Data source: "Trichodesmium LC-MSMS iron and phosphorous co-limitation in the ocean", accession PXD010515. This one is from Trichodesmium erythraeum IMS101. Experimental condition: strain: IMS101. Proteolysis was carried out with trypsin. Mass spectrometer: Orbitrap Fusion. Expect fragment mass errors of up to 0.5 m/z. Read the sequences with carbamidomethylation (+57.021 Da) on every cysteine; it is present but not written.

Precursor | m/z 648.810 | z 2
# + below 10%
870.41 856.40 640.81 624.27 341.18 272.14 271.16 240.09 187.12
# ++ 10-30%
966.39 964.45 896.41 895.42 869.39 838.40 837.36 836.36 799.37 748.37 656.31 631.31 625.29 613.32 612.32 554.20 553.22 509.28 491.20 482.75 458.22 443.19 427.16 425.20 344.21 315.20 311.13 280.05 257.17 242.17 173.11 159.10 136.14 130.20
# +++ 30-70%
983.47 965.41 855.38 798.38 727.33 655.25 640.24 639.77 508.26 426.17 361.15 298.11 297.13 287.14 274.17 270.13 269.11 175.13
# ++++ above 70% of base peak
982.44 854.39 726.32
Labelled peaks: 159.10 = imm. W, 175.13 = y1+, 287.14 = a2+, 297.13 = b2-H2O+, 315.20 = b2+, 361.15 = y3+, 425.20 = b3-H2O+, 426.17 = b3-NH3+, 427.16 = b3-NH3+ 13C, 443.19 = b3+, 491.20 = y4-NH3+, 508.26 = y4+, 509.28 = y4+ 13C, 553.22 = b4-H2O+, 554.20 = b4-NH3+, 624.27 = b5-H2O+, 625.29 = b5-NH3+, 639.77 = p-H2O++, 655.25 = y5+, 656.31 = y5+ 13C, 726.32 = y6+, 727.33 = y6+ 13C, 836.36 = y7-H2O+, 837.36 = y7-NH3+, 838.40 = y7-NH3+ 13C, 854.39 = y7+, 855.38 = y7+ 13C, 964.45 = y8-H2O+, 982.44 = y8+, 983.47 = y8+ 13C
Possible peptides:
  QWQQAFFGER (0.99)
PTMs: none
Calculated monoisotopic mass: 1295.6047 Da
Backbone bonds with an ion: 7 of 9
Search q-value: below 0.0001
Protein's organism: Trichodesmium erythraeum
Observed mass: 1295.605 Da